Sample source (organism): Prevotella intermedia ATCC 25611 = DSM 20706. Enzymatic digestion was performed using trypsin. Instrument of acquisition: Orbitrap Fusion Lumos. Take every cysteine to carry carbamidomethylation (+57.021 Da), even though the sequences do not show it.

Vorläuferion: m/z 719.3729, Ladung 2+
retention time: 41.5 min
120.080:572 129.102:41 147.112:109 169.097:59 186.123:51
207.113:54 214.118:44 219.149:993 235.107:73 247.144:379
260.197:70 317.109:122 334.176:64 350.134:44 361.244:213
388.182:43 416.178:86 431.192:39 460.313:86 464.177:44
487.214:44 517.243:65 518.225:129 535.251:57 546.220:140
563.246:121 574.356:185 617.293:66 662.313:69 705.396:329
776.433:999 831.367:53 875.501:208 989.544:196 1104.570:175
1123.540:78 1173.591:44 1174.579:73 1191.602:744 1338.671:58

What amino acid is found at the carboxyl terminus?
Lysine, symbol K.

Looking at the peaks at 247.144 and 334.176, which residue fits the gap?
The residue matching the gap of 87.032 is serine (S), residue mass 87.032.

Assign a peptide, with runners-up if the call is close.
VFSDNVAMNVTLK
Estimated confidence: 0.99
Close rivals: n/a

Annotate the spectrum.
120.080 immonium F, 129.102 y1-H2O, 147.112 y1, 186.123 internal NV-CO, 207.113 internal FS-CO, 214.118 internal NV, 219.149 a2, 235.107 internal FS, 247.144 b2, 260.197 y2, 317.109 internal SDN, 334.176 b3, 350.134 internal FSD, 361.244 y3, 416.178 internal SDNV, 431.192 b4-H2O, 460.313 y4, 464.177 internal FSDN, 535.251 a5, 546.220 b5-NH3, 563.246 b5, 574.356 y5, 662.313 b6, 705.396 y6, 776.433 y7, 875.501 y8, 989.544 y9, 1104.570 y10, 1173.591 y11-H2O, 1174.579 y11-NH3, 1191.602 y11, 1338.671 y12